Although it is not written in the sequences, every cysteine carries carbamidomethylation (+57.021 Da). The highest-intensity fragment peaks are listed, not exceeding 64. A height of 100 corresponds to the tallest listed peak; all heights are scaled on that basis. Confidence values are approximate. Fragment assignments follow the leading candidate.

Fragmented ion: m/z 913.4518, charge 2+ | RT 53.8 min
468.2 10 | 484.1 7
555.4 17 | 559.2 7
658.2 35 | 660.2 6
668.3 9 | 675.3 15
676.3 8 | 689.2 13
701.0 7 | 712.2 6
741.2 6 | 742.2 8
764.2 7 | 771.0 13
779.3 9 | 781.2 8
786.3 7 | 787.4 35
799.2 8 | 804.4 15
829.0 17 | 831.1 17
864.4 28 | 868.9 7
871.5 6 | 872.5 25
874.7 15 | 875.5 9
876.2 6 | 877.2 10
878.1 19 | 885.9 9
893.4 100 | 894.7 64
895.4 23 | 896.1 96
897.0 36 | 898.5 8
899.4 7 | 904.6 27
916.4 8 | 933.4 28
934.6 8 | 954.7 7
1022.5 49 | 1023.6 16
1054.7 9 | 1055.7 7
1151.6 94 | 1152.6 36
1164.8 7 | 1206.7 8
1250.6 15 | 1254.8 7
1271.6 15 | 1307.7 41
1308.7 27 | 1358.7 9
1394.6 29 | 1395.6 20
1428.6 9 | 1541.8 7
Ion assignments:
ion	m/z
y8	893.4
y10	1151.6
y9	1022.5
y12	1307.7
y10 iso1	1152.6
b8-NH3	787.4
b7-NH3	658.2
y13	1394.6
y16^2	864.4
b9	933.4
y12 iso1	1308.7
prec-H2O^2	904.6
y13 iso1	1395.6
y5	555.4
y9 iso1	1023.6
y11	1250.6
b7	675.3
b12	1271.6
b8	804.4
y4	468.2
b14-NH3	1428.6
y6	668.3
b13	1358.7
y7-NH3	779.3
b9-NH3	916.4
b7 iso1	676.3
b9 iso1	934.6
b8-H2O	786.3
b6-NH3	559.2
y14	1541.8
Candidate: VANFSGVEEPQLSSAYK
Chance of being right: 99%
Formula: C81H124N20O28; Precursor mass error: -0.2 ppm; Explained intensity: 59%; Bonds covered: 11 of 16; Stretches of unproven order: A2-N3, P10-Q11, S14-K17

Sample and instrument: Enzyme: trypsin. Fragmentation used: CID. Fragment m/z values are accurate only to about 0.5.